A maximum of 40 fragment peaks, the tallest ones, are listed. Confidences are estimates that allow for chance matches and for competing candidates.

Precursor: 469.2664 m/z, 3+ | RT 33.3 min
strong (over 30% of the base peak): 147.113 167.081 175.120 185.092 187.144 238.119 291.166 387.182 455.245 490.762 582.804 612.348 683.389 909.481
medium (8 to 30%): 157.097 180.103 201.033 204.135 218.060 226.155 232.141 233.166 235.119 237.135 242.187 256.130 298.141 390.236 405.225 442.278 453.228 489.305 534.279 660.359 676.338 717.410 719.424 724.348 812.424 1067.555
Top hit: LKPSAPEAPKPDR
Confidence: 99%
Modified residues: none
Theoretical neutral mass: 1404.7725 Da
Precursor error: +3.5 ppm
Share of listed intensity explained: 59%
Backbone bonds with an ion: 8 of 12
Observed mass: 1404.777 Da
Marked peaks:
157.097 int. PS-CO
167.081 int. PS-H2O
175.120 y1
185.092 int. PS
226.155 int. KP
238.119 int. PSA-H2O
242.187 b2
256.130 int. PSA
298.141 int. APE
455.245 y8++
490.762 y9++
534.279 y10++
582.804 y11++
612.348 y5
683.389 y6
812.424 y7
909.481 y8
1067.555 y10

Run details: Organism(s): Bombyx mori. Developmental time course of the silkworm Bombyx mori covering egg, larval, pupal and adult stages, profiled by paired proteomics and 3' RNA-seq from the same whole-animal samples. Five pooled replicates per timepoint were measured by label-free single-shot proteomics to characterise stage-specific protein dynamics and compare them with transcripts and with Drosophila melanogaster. Sample details: material: whole animal; time: egg, freshly laid (white); stage: egg. enzyme=trypsin. How were the spectra acquired? On Orbitrap Exploris 480, using HCD.